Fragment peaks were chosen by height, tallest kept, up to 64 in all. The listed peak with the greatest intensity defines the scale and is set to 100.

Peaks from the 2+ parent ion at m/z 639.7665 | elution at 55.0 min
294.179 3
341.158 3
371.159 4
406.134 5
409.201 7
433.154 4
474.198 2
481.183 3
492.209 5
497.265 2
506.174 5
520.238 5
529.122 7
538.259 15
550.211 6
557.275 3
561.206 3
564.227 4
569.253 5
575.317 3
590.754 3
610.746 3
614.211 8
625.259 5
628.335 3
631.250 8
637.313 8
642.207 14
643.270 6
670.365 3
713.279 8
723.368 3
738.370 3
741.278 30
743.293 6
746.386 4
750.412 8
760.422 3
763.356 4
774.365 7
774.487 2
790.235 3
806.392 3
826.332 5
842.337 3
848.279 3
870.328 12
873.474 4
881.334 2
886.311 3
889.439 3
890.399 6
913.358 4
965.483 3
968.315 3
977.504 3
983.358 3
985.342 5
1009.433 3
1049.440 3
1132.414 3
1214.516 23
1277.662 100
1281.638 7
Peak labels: 294.18 [y2 +FK] | 409.20 [y3 +D] | 637.31 [y5 +VE] | 529.12 [b4] | 642.21 [b5 +L] | 741.28 [b6 +V] | 870.33 [b7 +E] | 985.34 [b8 +D] | 1132.41 [b9 +F] | 520.24 [y4-H2O] | 968.32 [b8-NH3] | 614.21 [a5] | 713.28 [a6] | 631.25 [precursor-NH3++] | 481.18 [int D(al)LVE]
Rank 1: NM(ox)QDLVEDFK with an aluminium ion in place of three protons (+23.958 Da); the site is not settled
Probability: 90%
Source protein: Keratin, type II cytoskeletal 5 (KRT5, P13647); Protein's organism: Homo sapiens

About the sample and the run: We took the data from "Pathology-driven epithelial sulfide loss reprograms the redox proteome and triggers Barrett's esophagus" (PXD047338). The sample was sourced from Homo sapiens. Proteins were subjected to digestion with trypsin. Source instrument: timsTOF Pro 2.